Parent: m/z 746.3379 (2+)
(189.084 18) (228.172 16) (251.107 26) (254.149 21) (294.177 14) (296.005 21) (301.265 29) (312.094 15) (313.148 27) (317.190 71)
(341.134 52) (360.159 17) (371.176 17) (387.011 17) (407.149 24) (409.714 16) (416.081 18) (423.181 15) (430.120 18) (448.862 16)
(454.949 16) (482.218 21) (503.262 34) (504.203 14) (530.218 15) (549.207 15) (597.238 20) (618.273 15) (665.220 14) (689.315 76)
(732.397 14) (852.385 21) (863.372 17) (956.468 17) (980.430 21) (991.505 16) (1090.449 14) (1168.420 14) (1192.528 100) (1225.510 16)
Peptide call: EGIPDQYADGEAAR 99%
PTMs: none; Chemical formula: C62H94N18O25; Calculated monoisotopic mass: 1490.6638 Da; Share of listed intensity explained: 39%; Backbone bonds with an ion: 7 of 13; Source protein: Glycine N-methyltransferase (Gnmt, P13255); Position in protein: 16-29; Cleavage: one end was not made by the enzyme; Order not shown by the fragments: E1-I3, P4-D5, G10-E11, A12-R14
Fragment annotation:
  317.19 y3
  503.26 y5
  618.27 y6
  689.32 y7
  852.39 y8
  980.43 y9
  1192.53 y11
  482.22 y9-NH3++
  504.20 internal-PDQY

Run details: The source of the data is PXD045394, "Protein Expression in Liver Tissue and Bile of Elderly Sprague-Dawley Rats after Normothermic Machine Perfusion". The analysed material came from Rattus norvegicus. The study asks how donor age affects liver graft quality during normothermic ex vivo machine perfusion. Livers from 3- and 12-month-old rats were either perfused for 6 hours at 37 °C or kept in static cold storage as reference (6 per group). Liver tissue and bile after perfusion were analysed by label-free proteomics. Sample conditions: strain: Sprague-Dawley; material: liver tissue. Digestion protease: trypsin. Mass spectrometer: impact II.